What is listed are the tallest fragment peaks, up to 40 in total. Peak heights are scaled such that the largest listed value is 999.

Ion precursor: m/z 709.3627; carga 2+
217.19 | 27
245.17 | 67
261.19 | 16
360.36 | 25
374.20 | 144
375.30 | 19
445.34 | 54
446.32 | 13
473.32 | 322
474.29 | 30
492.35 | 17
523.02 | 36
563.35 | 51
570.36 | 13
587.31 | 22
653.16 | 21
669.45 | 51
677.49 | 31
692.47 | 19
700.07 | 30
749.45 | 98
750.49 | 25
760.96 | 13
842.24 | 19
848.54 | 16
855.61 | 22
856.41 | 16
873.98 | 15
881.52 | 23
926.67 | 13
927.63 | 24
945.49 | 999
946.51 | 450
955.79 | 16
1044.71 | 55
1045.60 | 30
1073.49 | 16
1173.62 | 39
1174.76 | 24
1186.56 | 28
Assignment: LMEVPVGEAM[+15.9949]LGR (prob. 99%)
Theoretical neutral mass: 1416.7105 Da | Mass error: +0.2 ppm | Intensity explained: 88% | Bonds covered: 9 of 12 | Residues the ladder does not order: G7-E8, M10-L11, G12-R13
Assigned peaks: y9 (945.49), y9 isotope (946.51), b4 (473.32), b3 (374.20), y7 (749.45), b2 (245.17), y10 (1044.71), a4 (445.34), y5 (563.35), b6 (669.45), y11 (1173.62), y10^2+ (523.02), b11 (1186.56), a2 (217.19), y7 isotope (750.49), y9-H2O (927.63), y11 isotope (1174.76), b8 (855.61), y11^2+ (587.31), y12^2+ (653.16), b3 isotope (375.30), y4 (492.35), b5 (570.36)

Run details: Organisms in this study: Bathymodiolus thermophilus and Bathymodiolus azoricus. Experimental condition: material: gill tissue. Enzyme: trypsin. Fragment tolerance: 0.5 m/z.